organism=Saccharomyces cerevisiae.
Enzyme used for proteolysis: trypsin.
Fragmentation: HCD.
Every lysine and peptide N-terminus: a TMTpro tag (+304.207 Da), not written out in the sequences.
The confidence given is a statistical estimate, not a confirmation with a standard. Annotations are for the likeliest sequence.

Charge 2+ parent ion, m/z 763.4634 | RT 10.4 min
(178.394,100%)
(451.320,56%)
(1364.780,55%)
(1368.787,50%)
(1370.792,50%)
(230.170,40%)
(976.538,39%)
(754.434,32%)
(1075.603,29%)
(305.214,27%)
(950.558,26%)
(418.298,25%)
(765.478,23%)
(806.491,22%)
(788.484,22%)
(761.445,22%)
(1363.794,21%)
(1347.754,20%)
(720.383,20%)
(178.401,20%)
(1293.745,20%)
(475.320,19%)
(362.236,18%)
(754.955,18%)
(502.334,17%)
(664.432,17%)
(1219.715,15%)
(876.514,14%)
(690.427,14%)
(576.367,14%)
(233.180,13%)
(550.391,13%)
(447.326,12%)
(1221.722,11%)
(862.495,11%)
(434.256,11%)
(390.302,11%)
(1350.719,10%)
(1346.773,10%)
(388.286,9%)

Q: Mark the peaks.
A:
* 305.214 = cleaved tag
* 362.236 = b1
* 447.326 = a2
* 451.320 = y1
* 475.320 = b2
* 550.391 = y2
* 576.367 = b3
* 664.432 = y3
* 754.955 = parent-NH3²⁺
* 761.445 = b5
* 765.478 = y4
* 862.495 = b6
* 876.514 = y5-NH3
* 950.558 = y6
* 976.538 = b7
* 1075.603 = b8

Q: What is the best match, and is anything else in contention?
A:
#1 GLTGQTNVK (99%)

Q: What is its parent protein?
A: Nucleolar complex protein 14 (NOP14, Q99207), residues 17 to 25.

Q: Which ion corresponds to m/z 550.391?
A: m/z 550.391, ion y2, the last 2 residues (VK), charge 1+.

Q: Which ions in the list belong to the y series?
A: y1, y2, y3, y4 and y6.